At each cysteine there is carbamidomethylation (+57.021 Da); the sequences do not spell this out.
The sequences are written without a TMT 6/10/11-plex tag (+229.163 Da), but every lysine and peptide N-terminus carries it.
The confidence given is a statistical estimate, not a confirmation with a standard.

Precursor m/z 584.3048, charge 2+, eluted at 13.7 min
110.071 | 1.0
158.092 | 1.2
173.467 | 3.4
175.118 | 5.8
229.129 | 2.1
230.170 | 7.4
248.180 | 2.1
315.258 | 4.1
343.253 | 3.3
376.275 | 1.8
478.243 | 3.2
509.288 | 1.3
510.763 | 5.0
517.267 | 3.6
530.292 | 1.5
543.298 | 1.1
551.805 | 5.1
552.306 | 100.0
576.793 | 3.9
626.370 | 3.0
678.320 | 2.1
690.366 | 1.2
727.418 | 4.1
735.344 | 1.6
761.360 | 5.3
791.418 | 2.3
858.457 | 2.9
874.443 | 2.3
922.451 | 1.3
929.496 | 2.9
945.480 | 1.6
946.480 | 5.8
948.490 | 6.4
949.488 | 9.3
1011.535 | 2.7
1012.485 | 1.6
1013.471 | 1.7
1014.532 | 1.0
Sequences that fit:
1. LM[+15.9949]AETMAR, 90%
PTMs: oxidation on M2
Explained intensity: 70%
Backbone bonds with an ion: 6 of 7
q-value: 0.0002
Source protein: methylcrotonoyl-CoA carboxylase (CTHT_0013320, G0S1E6)
Order taken from the database: A3-E4
Labelled peaks:
m/z 158.092: y1-17
m/z 175.118: y1
m/z 229.129: y2-17
m/z 230.170: intact tag
m/z 315.258: a1
m/z 343.253: b1
m/z 478.243: y4
m/z 552.306: precursor-64(2+)
m/z 626.370: b4-64
m/z 678.320: y6
m/z 690.366: b4
m/z 727.418: b5-64
m/z 761.360: y7-64
m/z 791.418: b5
m/z 858.457: b6-64
m/z 922.451: b6
m/z 929.496: b7-64

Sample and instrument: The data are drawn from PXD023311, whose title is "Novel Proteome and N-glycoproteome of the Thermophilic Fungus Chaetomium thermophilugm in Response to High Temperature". The sample derives from Thermochaetoides thermophila. Recorded for this sample: strain: CGMCC 3.17990; material: mycelium; medium: CCM medium; time: 3 days growth; temperature: 30, 50 and 55 °C mixed in one TMT set; fraction: 9. The proteins underwent trypsin digestion. Acquisition details: instrument Q Exactive Plus, fragmentation HCD.